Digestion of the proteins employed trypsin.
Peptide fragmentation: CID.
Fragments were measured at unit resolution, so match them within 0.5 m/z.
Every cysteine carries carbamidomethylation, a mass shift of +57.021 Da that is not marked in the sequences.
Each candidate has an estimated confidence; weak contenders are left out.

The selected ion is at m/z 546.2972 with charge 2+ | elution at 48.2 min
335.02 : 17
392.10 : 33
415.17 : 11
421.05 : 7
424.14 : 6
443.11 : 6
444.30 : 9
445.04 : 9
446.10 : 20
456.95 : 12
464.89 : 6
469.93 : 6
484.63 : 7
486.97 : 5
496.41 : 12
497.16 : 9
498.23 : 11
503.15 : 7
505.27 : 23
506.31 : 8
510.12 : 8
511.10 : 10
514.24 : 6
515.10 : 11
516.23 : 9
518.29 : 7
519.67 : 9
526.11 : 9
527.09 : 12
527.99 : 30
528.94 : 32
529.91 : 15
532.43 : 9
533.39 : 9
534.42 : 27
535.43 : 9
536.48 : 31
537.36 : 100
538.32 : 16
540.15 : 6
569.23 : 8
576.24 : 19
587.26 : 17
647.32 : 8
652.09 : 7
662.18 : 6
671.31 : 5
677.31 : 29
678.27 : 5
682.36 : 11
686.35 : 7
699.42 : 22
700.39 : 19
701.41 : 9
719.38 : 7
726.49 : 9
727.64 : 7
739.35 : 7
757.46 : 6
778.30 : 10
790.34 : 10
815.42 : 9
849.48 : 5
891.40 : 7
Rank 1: STLLTAIGCR
Match confidence: 99%
PTMs: only the fixed ones
Monoisotopic mass: 1090.5805 Da
Precursor mass error: -0.6 ppm
Matched intensity: 38%
Backbone bonds with an ion: 6 of 9
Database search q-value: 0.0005
Residues the ladder does not order: S1-L3, C9-R10
Peak labels: 335.02 (y2+), 392.10 (y3+), 505.27 (y4+), 576.24 (y5+), 677.31 (y6+), 790.34 (y7+), 415.17 (b4+), 587.26 (b6+), 757.46 (b8+), 498.23 (b5-H2O+), 569.23 (b6-H2O+), 682.36 (b7-H2O+), 739.35 (b8-H2O+), 537.36 (p-H2O++), 506.31 (y4+ M+1), 678.27 (y6+ M+1)